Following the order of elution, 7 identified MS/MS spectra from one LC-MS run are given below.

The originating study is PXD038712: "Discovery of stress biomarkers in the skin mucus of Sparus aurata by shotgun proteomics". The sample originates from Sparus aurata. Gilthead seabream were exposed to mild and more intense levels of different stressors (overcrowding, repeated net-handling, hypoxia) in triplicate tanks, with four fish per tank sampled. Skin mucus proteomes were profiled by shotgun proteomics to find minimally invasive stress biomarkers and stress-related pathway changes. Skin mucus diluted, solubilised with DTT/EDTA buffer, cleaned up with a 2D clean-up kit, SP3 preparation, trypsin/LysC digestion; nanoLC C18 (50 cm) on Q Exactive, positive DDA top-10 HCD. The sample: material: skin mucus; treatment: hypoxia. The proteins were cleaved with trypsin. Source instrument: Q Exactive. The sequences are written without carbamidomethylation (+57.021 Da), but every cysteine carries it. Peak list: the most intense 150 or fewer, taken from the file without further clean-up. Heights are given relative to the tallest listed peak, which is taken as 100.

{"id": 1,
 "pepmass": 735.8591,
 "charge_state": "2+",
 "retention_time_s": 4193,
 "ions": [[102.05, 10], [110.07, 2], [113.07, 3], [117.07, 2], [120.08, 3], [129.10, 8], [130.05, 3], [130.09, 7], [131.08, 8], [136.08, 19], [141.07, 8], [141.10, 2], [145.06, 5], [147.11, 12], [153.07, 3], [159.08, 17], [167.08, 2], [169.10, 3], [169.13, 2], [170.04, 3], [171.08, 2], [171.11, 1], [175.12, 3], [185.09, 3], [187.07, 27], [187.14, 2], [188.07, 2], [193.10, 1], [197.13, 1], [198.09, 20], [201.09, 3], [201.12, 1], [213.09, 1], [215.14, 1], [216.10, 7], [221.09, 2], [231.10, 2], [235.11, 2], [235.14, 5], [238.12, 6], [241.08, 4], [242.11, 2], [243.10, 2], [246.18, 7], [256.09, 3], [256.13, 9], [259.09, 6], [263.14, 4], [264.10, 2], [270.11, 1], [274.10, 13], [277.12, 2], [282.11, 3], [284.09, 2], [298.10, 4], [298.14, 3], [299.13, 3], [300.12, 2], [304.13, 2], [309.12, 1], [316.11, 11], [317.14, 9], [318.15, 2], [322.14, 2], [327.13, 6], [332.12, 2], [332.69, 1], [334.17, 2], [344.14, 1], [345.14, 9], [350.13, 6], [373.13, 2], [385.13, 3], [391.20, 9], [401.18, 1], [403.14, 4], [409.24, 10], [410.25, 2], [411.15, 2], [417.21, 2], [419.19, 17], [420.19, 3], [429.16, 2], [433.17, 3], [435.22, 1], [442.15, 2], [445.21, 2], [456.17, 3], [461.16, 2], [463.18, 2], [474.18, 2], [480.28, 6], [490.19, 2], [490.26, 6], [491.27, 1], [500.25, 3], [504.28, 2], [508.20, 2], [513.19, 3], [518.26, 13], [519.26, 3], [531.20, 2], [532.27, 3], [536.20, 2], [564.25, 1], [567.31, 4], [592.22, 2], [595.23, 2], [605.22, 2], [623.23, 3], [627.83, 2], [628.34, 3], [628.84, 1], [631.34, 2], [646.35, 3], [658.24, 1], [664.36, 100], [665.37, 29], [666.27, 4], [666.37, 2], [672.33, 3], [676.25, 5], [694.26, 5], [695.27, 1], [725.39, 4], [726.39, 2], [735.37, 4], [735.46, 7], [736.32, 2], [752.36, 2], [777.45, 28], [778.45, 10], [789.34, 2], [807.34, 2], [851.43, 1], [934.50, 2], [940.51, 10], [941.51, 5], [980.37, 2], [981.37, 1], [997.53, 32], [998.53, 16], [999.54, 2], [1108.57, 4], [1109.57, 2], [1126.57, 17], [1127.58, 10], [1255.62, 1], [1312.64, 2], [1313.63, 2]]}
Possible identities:
#1 ASGEEGYIPSAYVK (confident, 99%)
Formula: C66H99N15O23; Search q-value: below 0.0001; Taxon: Sparus aurata
What each peak is:
- 664.36: y6
- 997.53: y9
- 665.37: y6 13C
- 777.45: y7
- 187.07: int. GE
- 198.09: b3-H2O
- 136.08: imm Y
- 159.08: b2
- 1126.57: y10
- 419.19: int. PSAY
- 998.53: y9 13C
- 518.26: int. PSAYV
- 274.10: int. SGE
- 147.11: y1
- 316.11: int. GEE
- 409.24: y3
- 940.51: y8
- 1127.58: y10 13C
- 102.05: imm E
- 778.45: y7 13C
- 345.14: b4
- 317.14: a4
- 256.13: int. PSA
- 129.10: y1-H2O
- 141.07: b2-H2O
- 131.08: a2
- 246.18: y2
- 216.10: b3
- 130.09: y1-NH3
- 350.13: int. EGY
- 327.13: b4-H2O
- 259.09: int. EE
- 238.12: int. PSA-H2O
- 490.26: y9-H2O²⁺
- 480.28: y4
- 235.14: int. YV-CO
- 676.25: b7-H2O
- 694.26: b7
- 145.06: int. SG
- 941.51: y8 13C
- 567.31: y5
- 263.14: int. YV
- 403.14: int. SGEE
- 666.27: a7
- 241.08: int. EE-H2O
- 1108.57: y10-H2O
- 298.10: int. GEE-H2O
- 456.17: b5-H2O
- 519.26: int. PSAYV 13C
- 185.09: int. PS
- 513.19: b6-H2O
- 420.19: int. PSAY 13C
- 646.35: y6-H2O
- 256.09: int. SGE-H2O
- 334.17: int. GYI
- 332.12: int. EGY-H2O
- 373.13: int. GEEG
- 322.14: int. SAY
- 474.18: b5
- 221.09: int. GY
- 1312.64: y12
- 235.11: int. AY
- 167.08: int. PS-H2O
- 1313.63: y12 13C
- 410.25: y3 13C
- 304.13: int. SAY-H2O
- 999.54: y9 13C2
- 188.07: int. GE 13C
- 666.37: y6 13C2
- 318.15: a4 13C
- 1109.57: y10-H2O 13C
- 789.34: b8-H2O
- 117.07: int. SG-CO
- 807.34: b8
- 531.20: b6
- 231.10: int. EE-CO
- 193.10: int. GY-CO
- 695.27: b7 13C
- 1255.62: y11

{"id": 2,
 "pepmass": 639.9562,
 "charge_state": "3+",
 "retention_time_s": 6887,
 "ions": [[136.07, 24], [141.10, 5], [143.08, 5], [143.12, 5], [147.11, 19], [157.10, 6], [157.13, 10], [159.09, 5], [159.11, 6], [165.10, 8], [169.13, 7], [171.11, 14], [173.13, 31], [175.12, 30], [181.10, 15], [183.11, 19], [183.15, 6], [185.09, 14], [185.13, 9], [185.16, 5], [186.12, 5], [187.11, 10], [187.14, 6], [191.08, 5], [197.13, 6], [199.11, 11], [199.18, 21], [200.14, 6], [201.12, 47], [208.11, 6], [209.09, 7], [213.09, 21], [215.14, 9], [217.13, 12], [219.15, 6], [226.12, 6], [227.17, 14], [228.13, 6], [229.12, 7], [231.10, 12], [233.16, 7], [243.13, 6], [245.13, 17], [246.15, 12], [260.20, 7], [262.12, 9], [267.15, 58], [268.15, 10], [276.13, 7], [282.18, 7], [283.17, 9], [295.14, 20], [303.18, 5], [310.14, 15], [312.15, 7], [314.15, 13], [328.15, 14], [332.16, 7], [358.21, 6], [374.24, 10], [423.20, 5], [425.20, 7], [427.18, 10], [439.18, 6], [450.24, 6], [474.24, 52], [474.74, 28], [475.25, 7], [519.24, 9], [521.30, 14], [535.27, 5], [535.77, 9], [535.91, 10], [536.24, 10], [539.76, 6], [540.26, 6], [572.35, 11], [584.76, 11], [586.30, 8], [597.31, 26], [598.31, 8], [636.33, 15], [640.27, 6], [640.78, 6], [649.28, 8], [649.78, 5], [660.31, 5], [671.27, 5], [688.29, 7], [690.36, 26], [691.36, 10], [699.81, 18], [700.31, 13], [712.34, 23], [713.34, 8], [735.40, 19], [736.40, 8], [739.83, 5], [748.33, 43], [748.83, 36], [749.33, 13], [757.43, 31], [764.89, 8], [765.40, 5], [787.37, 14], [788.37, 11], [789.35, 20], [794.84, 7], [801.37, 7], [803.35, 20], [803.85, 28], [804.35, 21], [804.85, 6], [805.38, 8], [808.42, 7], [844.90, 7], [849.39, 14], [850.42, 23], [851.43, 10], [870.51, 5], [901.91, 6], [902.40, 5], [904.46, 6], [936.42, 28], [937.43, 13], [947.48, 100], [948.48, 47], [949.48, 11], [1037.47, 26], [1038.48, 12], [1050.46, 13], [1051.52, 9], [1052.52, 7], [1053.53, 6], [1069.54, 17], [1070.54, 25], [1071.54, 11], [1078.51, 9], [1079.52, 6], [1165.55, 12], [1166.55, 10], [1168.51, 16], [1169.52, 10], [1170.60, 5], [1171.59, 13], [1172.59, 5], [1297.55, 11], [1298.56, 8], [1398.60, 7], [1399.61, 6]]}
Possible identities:
#1 FFQPTEMTSHDFFQR (confident, 99%)
Formula: C88H120N22O25S; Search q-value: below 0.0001; Taxon: Sparus aurata
What each peak is:
- 267.15: a2
- 748.33: y12²⁺
- 748.83: y12²⁺ 13C
- 175.12: y1
- 803.85: y13-NH3²⁺
- 936.42: y7
- 597.31: y4
- 1037.47: y8
- 712.34: y5
- 804.35: y13-NH3²⁺ 13C
- 803.35: y13-H2O²⁺
- 295.14: b2
- 699.81: y11²⁺
- 1168.51: y9
- 310.14: int. PTE-H2O
- 849.39: y6
- 328.15: int. PTE
- 937.43: y7 13C
- 749.33: y12²⁺ 13C2
- 700.31: y11²⁺ 13C
- 1038.48: y8 13C
- 1297.55: y10
- 584.76: y9²⁺
- 1169.52: y9 13C
- 268.15: a2 13C
- 519.24: y8²⁺
- 649.28: y10²⁺
- 713.34: y5 13C
- 1298.56: y10 13C
- 598.31: y4 13C
- 425.20: y6²⁺
- 1398.60: y11
- 1399.61: y11 13C
- 450.24: y3
- 804.85: y13-NH3²⁺ 13C2
- 423.20: b3
- 649.78: y10²⁺ 13C
- 303.18: y2
Another precursor seems to contribute: ISMPDVDFNLK, 2+, precursor 639.82. Ions: y1 147.11, b2 201.12, y2 260.20, b3 332.16, y3 374.24, y4 521.30, y5 636.33, y6 735.40, y7 850.42, y8 947.48, y9 1078.51, y10 1165.55

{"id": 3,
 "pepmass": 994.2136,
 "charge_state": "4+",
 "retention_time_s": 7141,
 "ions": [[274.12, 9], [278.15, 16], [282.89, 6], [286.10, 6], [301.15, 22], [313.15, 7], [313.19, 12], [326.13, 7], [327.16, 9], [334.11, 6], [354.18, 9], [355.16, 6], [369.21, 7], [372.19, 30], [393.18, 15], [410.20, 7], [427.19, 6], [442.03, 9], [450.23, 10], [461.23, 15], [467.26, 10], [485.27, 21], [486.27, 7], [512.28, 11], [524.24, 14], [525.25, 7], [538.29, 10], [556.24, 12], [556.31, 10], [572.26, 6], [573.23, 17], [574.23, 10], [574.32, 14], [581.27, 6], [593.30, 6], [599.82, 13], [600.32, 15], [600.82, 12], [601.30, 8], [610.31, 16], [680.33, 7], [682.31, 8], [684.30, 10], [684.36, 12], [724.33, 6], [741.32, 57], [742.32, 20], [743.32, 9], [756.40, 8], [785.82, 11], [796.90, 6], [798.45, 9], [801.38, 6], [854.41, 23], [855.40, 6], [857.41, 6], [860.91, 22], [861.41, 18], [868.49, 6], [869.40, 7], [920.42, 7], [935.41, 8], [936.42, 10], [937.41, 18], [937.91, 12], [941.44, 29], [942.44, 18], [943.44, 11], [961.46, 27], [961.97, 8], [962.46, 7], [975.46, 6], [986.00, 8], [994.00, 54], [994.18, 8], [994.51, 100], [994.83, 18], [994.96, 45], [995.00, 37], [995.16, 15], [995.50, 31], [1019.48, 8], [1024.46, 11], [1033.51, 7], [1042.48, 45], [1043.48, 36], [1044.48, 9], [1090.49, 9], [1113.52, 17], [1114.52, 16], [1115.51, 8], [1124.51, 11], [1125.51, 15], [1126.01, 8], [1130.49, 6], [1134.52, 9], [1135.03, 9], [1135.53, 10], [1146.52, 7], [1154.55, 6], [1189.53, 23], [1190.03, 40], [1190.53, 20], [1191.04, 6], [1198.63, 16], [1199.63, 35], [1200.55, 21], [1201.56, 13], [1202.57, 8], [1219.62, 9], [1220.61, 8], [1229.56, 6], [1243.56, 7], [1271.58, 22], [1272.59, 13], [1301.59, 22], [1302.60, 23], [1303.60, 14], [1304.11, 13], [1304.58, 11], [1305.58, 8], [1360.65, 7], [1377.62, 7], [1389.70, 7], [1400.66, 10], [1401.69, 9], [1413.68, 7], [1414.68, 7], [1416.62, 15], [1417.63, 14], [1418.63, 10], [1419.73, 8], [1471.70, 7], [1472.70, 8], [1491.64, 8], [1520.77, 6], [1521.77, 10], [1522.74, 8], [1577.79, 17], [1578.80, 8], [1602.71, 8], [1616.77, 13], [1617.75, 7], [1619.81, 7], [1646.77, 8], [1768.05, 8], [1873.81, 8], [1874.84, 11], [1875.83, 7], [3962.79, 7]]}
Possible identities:
#1 TAQALAQLAAQHSQTGPPNTNPSSWDTSATSLGQYDMK (probable, 90%)
Formula: C168H261N49O61S; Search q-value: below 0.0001; Taxon: Sparus aurata
What each peak is:
- 741.32: y6
- 1042.48: y9
- 1190.03: y22-H2O²⁺
- 1043.48: y9 13C
- 372.19: b4
- 941.44: y8
- 1302.60: y12 13C
- 854.41: y7
- 301.15: b3
- 1301.59: y12
- 1200.55: y11
- 485.27: b5
- 1190.53: y22-H2O²⁺ 13C
- 742.32: y6 13C
- 937.41: y17²⁺
- 942.44: y8 13C
- 1113.52: y10
- 573.23: int. PSSWD
- 1577.79: b16
- 278.15: y2
- 1114.52: y10 13C
- 1416.62: y13
- 393.18: y3
- 1303.60: y12 13C2
- 1417.63: y13 13C
- 524.24: int. PPNTN
- 1201.56: y11 13C
- 937.91: y17²⁺ 13C
- 313.19: int. QAL
- 556.24: y4
- 684.36: b7
- 943.44: y8 13C2
- 684.30: y5
- 556.31: b6
- 538.29: b6-H2O
- 1418.63: y13 13C2
- 467.26: b5-H2O
- 1521.77: b15 13C
- 574.23: int. PSSWD 13C
- 1044.48: y9 13C2
- 274.12: int. SW
- 743.32: y6 13C2
- 354.18: b4-H2O
- 1578.80: b16 13C
- 1419.73: b14
- 1202.57: y11 13C2
- 1873.81: y17
- 1602.71: y14
- 486.27: b5 13C
- 525.25: int. PPNTN 13C
- 410.20: int. PPNT
- 313.15: int. PNT
- 355.16: b4-NH3
- 1520.77: b15
- 1191.04: y22-H2O²⁺ 13C2
- 868.49: b9
- 427.19: int. PNTN

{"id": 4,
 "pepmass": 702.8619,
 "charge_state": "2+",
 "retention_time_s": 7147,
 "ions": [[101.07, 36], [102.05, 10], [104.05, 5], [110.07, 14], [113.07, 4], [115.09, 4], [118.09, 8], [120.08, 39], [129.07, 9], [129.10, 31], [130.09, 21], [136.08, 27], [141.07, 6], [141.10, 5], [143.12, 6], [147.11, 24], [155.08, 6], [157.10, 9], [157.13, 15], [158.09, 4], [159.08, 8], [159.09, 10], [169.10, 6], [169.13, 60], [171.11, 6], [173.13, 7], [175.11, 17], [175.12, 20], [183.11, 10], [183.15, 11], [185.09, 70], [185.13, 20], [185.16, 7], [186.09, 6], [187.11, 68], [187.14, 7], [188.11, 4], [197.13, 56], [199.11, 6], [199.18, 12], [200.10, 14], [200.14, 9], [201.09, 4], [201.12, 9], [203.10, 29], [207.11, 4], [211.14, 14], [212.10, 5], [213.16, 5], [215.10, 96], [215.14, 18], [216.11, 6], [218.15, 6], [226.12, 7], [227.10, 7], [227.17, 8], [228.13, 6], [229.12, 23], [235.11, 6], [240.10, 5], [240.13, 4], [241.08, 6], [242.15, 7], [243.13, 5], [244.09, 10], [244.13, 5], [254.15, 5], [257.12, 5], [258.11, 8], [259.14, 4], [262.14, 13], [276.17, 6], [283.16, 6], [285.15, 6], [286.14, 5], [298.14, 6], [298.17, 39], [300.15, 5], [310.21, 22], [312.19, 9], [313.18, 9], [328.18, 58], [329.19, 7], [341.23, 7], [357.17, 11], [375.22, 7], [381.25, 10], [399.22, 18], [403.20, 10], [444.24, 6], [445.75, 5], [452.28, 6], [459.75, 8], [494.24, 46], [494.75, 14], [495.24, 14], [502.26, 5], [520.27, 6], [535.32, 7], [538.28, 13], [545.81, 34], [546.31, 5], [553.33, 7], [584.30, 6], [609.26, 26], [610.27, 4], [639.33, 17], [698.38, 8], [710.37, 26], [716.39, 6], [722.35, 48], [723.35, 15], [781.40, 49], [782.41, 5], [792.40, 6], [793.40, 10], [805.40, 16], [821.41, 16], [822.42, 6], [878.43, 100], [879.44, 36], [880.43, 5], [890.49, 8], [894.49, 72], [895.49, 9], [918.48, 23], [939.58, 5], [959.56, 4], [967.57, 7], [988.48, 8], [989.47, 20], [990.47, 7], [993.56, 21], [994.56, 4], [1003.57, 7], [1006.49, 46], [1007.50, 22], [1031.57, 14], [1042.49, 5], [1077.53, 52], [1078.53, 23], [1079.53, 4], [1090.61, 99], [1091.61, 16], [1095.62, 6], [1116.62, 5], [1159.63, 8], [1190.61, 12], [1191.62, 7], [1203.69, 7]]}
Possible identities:
#1 DVLAQGVLDSMTR (confident, 99%)
Formula: C58H101N17O21S; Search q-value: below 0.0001; Taxon: Sparus aurata
What each peak is:
- 878.43: y8
- 215.10: b2
- 187.11: a2
- 328.18: b3
- 1077.53: y10
- 722.35: y6
- 1006.49: y9
- 494.24: y4
- 879.44: y8 13C
- 101.07: imm Q
- 609.26: y5
- 1078.53: y10 13C
- 1007.50: y9 13C
- 989.47: y9-NH3
- 175.12: y1
- 399.22: b4
- 821.41: y7
- 723.35: y6 13C
- 495.24: y9-H2O²⁺ 13C
- 494.75: y9-H2O²⁺
- 1190.61: y11
- 313.18: int. LAQ
- 988.48: y9-H2O
- 990.47: y9-NH3 13C
- 1191.62: y11 13C
- 329.19: b3 13C
- 584.30: b6
- 276.17: y2
- 822.42: y7 13C
- 216.11: b2 13C
- 285.15: int. QGV
- 104.05: imm M
- 257.12: int. AQG
- 188.11: a2 13C
- 610.27: y5 13C
- 158.09: y1-NH3
- 259.14: y2-NH3
- 1079.53: y10 13C2
Another precursor seems to contribute: TTLPVIAATYLDK, 2+, precursor 703.40. Ions: y1 147.11, b2 203.10, y2 262.14, y3 375.22, y4 538.28, y5 639.33, y6 710.37, y7 781.40, y8 894.49, y9 993.56, b10 1031.57, y10 1090.61, y11 1203.69

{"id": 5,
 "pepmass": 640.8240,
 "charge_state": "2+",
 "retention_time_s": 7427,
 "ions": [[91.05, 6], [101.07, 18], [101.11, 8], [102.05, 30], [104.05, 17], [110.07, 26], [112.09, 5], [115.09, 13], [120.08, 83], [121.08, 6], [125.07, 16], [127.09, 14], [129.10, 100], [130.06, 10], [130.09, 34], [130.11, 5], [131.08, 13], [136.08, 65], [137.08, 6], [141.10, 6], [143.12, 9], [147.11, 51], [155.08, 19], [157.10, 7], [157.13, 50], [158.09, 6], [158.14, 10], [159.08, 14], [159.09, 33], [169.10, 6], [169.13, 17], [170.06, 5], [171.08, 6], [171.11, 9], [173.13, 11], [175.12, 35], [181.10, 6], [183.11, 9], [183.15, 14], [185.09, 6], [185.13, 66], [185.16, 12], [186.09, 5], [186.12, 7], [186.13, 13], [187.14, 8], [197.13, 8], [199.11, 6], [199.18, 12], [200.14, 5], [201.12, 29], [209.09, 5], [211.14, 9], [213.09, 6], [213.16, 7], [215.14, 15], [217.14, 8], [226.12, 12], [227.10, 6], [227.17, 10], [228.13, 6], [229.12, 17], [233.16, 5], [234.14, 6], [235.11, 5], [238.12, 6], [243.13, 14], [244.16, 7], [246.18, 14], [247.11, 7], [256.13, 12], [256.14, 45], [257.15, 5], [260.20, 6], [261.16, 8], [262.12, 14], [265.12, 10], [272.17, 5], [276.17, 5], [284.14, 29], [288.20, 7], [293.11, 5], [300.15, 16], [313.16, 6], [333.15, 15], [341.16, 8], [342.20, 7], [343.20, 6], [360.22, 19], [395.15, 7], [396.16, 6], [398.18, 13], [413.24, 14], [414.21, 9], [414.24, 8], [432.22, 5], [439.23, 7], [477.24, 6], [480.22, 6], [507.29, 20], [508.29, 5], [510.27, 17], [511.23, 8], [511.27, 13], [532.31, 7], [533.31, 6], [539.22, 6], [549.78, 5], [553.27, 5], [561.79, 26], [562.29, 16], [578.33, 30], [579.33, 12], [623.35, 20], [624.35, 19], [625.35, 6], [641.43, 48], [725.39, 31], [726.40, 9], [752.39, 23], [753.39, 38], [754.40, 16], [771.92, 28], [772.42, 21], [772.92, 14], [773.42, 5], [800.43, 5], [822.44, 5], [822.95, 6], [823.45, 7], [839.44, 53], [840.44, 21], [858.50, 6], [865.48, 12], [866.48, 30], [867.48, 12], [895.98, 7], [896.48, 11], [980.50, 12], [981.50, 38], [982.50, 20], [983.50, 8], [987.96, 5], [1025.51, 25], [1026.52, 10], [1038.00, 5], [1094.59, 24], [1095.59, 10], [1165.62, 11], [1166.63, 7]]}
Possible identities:
#1 TGPWNFAFNVK (confident, 99%)
Formula: C62H85N15O15; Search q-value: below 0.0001; Taxon: Sparus aurata
What each peak is:
- 129.10: y1-H2O
- 120.08: imm F
- 839.44: y7
- 147.11: y1
- 130.09: y1-NH3
- 159.09: imm W
- 725.39: y6
- 578.33: y5
- 561.79: y9²⁺
- 1025.51: y8
- 840.44: y7 13C
- 507.29: y4
- 360.22: y3
- 562.29: y9²⁺ 13C
- 333.15: int. NFA
- 246.18: y2
- 159.08: b2
- 131.08: a2
- 398.18: int. PWN
- 579.33: y5 13C
- 256.13: b3
- 1026.52: y8 13C
- 726.40: y6 13C
- 341.16: int. GPW
- 101.11: imm K
- 228.13: a3
- 343.20: y3-NH3
- 539.22: b5-NH3
- 121.08: imm F 13C
- 480.22: int. NFAF
- 238.12: b3-H2O
- 130.11: y1-H2O 13C
- 553.27: y9-NH3²⁺
- 432.22: int. AFNV
- 508.29: y4 13C
Another precursor seems to contribute: LALDLEIATYR, 2+, precursor 639.36. Ions: y1 175.12, b2 185.13, b4 413.24, y3 439.23, y4 510.27, y5 623.35, y6 752.39, y8 980.50

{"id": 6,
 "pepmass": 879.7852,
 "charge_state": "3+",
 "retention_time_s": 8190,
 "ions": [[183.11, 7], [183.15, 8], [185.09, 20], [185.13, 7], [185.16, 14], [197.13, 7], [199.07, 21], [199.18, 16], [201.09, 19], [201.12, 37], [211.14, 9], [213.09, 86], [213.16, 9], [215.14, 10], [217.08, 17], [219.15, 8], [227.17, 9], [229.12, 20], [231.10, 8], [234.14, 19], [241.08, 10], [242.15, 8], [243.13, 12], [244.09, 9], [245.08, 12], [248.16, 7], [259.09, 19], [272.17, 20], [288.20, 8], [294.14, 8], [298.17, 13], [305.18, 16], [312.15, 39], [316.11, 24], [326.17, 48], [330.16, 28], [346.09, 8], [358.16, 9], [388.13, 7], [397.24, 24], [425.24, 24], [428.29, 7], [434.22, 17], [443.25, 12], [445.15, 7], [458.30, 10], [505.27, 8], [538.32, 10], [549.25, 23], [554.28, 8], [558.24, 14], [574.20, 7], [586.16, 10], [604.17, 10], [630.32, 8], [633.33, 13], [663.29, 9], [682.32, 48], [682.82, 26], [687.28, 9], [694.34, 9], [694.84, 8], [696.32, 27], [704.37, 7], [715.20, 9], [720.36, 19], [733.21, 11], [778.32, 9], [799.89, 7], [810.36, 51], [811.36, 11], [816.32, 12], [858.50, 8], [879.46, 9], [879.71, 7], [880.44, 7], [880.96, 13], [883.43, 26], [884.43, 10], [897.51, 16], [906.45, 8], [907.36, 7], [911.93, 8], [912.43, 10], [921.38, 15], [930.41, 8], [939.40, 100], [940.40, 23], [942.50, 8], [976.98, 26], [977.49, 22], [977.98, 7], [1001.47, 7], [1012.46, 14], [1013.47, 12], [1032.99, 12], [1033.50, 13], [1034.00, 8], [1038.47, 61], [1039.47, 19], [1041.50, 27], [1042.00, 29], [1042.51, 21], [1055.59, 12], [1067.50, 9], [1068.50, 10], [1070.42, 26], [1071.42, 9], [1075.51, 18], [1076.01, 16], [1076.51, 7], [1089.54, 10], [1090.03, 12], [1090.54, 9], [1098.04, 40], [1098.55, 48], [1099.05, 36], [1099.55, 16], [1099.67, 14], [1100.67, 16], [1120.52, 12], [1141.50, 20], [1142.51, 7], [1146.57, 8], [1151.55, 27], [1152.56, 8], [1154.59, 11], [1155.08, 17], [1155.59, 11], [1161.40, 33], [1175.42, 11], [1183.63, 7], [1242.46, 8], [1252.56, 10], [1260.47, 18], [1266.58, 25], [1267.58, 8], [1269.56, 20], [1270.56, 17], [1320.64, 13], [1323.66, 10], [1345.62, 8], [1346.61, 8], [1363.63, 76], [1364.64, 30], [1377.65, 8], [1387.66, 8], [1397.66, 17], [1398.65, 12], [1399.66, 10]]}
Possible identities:
#1 ESLIIELQNSIKQEEYSQTQTR (confident, 99%)
Formula: C112H185N31O42; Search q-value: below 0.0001; Taxon: Sparus aurata
What each peak is:
- 1098.55: y18²⁺ 13C
- 1098.04: y18²⁺
- 312.15: b3-H2O
- 1099.05: y18²⁺ 13C2
- 1042.00: y17²⁺ 13C
- 330.16: b3
- 1041.50: y17²⁺
- 976.98: y16²⁺
- 883.43: y7
- 425.24: b4-H2O
- 977.49: y16²⁺ 13C
- 1042.51: y17²⁺ 13C2
- 199.07: b2-H2O
- 1269.56: y10
- 1141.50: y9
- 720.36: y6
- 1397.66: y11
- 217.08: b2
- 1270.56: y10 13C
- 1155.08: y19²⁺ 13C
- 1099.55: y18²⁺ 13C3
- 1012.46: y8
- 633.33: y5
- 1033.50: y17-NH3²⁺ 13C
- 1090.03: y18-NH3²⁺ 13C
- 1013.47: y8 13C
- 443.25: b4
- 1032.99: y17-NH3²⁺
- 1398.65: y11 13C
- 1155.59: y19²⁺ 13C2
- 1154.59: y19²⁺
- 912.43: y15-NH3²⁺ 13C
- 1399.66: y11 13C2
- 884.43: y7 13C
- 1089.54: y18-NH3²⁺
- 538.32: b5-H2O
- 1090.54: y18-NH3²⁺ 13C2
- 1034.00: y17-NH3²⁺ 13C2
- 505.27: y4
- 911.93: y15-NH3²⁺
- 977.98: y16²⁺ 13C2
- 1142.51: y9 13C
Another precursor seems to contribute: EEIAEEEDDDVPDLVENFDEASK, 3+, precursor 879.71. Ions: y2 234.14, b2 259.09, y3 305.18, y4 434.22, y5 549.25, y6 696.32, y7 810.36, y8 939.40, y9 1038.47, y10 1151.55, b10 1175.42, y11 1266.58, y12 1363.63

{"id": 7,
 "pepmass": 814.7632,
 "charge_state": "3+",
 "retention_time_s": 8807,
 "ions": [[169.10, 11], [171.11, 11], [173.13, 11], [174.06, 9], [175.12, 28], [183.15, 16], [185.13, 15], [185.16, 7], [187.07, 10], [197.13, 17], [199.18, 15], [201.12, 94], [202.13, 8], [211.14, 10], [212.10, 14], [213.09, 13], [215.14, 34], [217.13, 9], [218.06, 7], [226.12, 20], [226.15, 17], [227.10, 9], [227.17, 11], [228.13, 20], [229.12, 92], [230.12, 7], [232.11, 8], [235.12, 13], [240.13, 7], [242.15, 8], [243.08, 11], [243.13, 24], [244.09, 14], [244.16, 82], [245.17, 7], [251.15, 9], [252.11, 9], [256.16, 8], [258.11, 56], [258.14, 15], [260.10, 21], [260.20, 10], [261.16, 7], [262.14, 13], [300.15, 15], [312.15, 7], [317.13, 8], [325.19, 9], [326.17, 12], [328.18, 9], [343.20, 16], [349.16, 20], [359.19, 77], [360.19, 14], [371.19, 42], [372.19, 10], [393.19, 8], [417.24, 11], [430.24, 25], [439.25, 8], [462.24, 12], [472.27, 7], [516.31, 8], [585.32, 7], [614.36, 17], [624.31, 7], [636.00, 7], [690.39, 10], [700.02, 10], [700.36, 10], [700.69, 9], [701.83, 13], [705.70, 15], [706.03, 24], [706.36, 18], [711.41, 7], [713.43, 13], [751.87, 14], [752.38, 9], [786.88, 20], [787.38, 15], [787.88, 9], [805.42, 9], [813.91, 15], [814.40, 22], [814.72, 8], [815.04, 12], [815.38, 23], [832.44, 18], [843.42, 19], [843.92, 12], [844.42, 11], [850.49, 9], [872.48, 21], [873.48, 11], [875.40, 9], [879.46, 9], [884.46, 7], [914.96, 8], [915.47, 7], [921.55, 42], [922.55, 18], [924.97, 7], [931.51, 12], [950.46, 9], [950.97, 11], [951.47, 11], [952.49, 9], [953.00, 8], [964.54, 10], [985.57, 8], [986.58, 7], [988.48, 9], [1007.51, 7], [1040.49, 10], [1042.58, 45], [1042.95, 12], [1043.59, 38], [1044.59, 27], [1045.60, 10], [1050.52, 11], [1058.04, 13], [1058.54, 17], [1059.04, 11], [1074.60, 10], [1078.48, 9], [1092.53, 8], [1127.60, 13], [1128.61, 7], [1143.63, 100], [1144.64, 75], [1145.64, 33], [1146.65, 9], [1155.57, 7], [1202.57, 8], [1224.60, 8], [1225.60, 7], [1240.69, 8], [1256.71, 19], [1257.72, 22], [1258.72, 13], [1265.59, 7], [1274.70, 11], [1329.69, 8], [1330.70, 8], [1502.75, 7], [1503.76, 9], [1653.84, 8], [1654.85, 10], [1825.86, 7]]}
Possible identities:
#1 DLVPNHLSYYLYNHVAIWPK (probable, 90%)
Formula: C118H168N28O29; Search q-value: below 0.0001; Taxon: Sparus aurata
What each peak is:
- 201.12: a2
- 229.12: b2
- 244.16: y2
- 430.24: y3
- 706.03: y17³⁺ 13C
- 349.16: int. PNH
- 706.36: y17³⁺ 13C2
- 226.15: y2-H2O
- 1058.54: y17²⁺ 13C
- 614.36: y5
- 705.70: y17³⁺
- 713.43: y6
- 1058.04: y17²⁺
- 1127.60: y9
- 462.24: int. PNHL
- 1059.04: y17²⁺ 13C2
- 417.24: y7-NH3²⁺
- 951.47: b16²⁺ 13C2
- 950.97: b16²⁺ 13C
- 964.54: y8
- 1654.85: y13 13C
- 850.49: y7
- 952.49: y15²⁺
- 328.18: b3
- 950.46: b16²⁺
- 1202.57: b10
- 1653.84: y13
- 202.13: a2 13C
- 953.00: y15²⁺ 13C
- 1240.69: y10
- 914.96: b15²⁺
- 245.17: y2 13C
- 230.12: b2 13C
- 1128.61: y9 13C